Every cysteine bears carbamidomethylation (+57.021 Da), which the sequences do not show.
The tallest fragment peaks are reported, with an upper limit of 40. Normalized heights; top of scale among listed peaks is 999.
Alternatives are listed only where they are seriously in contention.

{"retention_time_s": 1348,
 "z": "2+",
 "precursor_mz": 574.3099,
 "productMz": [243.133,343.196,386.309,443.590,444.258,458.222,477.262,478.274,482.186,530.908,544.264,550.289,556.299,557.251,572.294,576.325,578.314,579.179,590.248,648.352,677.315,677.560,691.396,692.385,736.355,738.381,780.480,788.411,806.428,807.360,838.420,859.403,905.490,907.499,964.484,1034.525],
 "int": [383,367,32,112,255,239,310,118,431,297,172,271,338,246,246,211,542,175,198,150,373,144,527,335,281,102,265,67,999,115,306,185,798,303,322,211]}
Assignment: LEVDITDSKK [almost certain, 99%]
Chemical formula: C49H86N12O19
Calculated mass: 1146.6132 Da
Error: -6.9 ppm
Matched intensity: 37%
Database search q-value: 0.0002
Protein's organism: Bos taurus
Ions assigned: b2 (243.133); y4 (477.262); y5 (578.314); y6 (691.396); y7-H2O (788.411); y7 (806.428); y8 (905.490); y9 (1034.525)

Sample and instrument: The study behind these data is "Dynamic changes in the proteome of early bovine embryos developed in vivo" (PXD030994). Material from Bos taurus was analysed. Cleaved with trypsin. The mass spectrometer was timsTOF Pro.